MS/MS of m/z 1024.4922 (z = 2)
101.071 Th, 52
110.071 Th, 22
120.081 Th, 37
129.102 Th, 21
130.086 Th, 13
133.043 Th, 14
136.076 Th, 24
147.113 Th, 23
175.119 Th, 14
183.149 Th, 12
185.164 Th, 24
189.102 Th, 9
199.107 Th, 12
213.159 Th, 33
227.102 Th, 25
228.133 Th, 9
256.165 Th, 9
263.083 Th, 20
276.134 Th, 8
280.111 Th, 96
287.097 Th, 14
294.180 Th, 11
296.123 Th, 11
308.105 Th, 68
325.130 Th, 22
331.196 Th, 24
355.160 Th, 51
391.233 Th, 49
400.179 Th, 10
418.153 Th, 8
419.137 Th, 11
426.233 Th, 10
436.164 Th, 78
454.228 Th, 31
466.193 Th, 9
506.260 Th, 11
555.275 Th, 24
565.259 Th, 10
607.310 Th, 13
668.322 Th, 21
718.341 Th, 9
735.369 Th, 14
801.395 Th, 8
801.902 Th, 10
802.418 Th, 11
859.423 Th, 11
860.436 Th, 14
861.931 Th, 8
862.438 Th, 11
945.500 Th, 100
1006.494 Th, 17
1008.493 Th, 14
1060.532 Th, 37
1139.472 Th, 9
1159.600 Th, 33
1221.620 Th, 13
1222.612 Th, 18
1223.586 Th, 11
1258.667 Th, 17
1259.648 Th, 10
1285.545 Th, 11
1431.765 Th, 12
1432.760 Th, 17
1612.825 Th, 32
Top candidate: C[+57.0215]FQPEQVVDPIQTDPFK
Chance of being right: 99%
Calculated mass: 2046.9721 Da | Error: -1.1 ppm | Explained intensity: 67% | Bond coverage: 12 of 16 | From protein: Microtubule-associated protein 4 (MAP4, P27816) | Residues: 126-142 | Organism: Homo sapiens | Order not shown by the fragments: C1-F2, P4-Q6, P10-I11
Annotated peaks: imm(Q) = 101.071; imm(F) = 120.081; y1-H2O = 129.102; y1-NH3 = 130.086; a1 = 133.043; y1 = 147.113; int. PE-CO = 199.107; int. PE = 227.102; int. QV = 228.133; int. FQ = 276.134; a2 = 280.111; y2 = 294.180; b2 = 308.105; int. QPE = 355.160; y3 = 391.233; b3-H2O = 418.153; b3-NH3 = 419.137; b3 = 436.164; int. PEQV = 454.228; y4 = 506.260; int. PIQTD = 555.275; y5 = 607.310; int. PEQVVD = 668.322; y6-NH3 = 718.341; y6 = 735.369; y15-H2O(2+) = 861.931; y15-NH3(2+) = 862.438; y8 = 945.500; y9 = 1060.532; y10 = 1159.600; y11 = 1258.667; y14 = 1612.825

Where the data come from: This sample is of Homo sapiens origin. Cells lysed in 8 M urea with iodoacetamide, sequential Lys-C/trypsin in-solution digestion, C18 Sep-Pak cleanup, 24 reversed-phase peptide fractions, LC-MS/MS on Q Exactive, Mascot search against Swiss-Prot. Spectra were acquired by HCD fragmentation.